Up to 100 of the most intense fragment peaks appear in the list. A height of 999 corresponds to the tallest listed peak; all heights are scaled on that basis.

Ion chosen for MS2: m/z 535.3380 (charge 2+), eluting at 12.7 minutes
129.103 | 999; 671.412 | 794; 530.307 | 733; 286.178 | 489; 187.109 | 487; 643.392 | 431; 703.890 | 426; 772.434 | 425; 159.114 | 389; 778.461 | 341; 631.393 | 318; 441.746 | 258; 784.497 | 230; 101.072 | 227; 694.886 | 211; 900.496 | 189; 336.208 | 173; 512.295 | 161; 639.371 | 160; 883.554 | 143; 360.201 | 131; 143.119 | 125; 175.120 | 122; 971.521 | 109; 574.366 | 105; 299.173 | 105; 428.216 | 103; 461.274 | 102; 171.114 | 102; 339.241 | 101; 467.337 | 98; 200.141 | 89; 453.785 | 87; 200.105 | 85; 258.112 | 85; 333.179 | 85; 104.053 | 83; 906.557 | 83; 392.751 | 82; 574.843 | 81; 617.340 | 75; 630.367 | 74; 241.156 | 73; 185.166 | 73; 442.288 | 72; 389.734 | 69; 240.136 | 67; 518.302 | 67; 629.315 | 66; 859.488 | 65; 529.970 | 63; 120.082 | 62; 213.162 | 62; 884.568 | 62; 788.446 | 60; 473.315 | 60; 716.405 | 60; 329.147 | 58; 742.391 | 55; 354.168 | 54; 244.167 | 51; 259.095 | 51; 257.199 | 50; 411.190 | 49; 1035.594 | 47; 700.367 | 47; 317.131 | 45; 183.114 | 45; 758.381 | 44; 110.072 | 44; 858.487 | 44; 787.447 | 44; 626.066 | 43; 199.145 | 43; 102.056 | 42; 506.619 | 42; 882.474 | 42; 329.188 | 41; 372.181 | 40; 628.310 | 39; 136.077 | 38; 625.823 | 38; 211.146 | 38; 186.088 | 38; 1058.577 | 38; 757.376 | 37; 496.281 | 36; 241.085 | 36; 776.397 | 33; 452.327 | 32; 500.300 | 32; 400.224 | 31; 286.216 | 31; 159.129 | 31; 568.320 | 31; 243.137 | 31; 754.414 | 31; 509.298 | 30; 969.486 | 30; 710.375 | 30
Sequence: SVVLPLKKGE (confidence 99%)
Mods: none; Chemical formula: C49H88N12O14; Monoisotopic mass: 1068.6543 Da; Bond coverage: 6 of 9; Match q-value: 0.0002; Protein: NADH-quinone oxidoreductase (DEACI_0889, A0A8S0WHH3); Location: 154-163; Protein's organism: Acididesulfobacillus acetoxydans; Measured neutral mass: 1068.661 Da; Residues whose order the peaks leave open: S1-V2, K8-E10
Assignments: 671.412: y6; 286.178: b3; 187.109: b2; 159.114: a2; 784.497: y7; 336.208: y6^2; 574.366: y5; 461.274: y4; 339.241: int PLK; 467.337: int PLKK; 333.179: y3; 392.751: y7^2; 442.288: y8^2; 102.056: imm E; 452.327: int LPLK
Apparently also in the isolation window: MGQVEAQAAVNAEKR (3+), giving 175.120: y1; 317.131: b3; 617.340: y5; 716.405: y6; 787.447: y7; 858.487: y8

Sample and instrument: Organism of origin: Acididesulfobacillus acetoxydans. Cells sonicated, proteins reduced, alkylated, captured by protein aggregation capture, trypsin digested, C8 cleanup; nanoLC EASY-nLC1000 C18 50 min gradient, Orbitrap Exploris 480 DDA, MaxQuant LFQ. Recorded for this sample: strain: DSM 29876; material: cells; medium: anoxic basal medium with glycerol and yeast extract; time: mid-exponential phase; treatment: sulfate as electron acceptor (20 mM sulfate). The proteins underwent trypsin digestion. The instrument was Orbitrap Exploris 480, and the fragmentation method was HCD.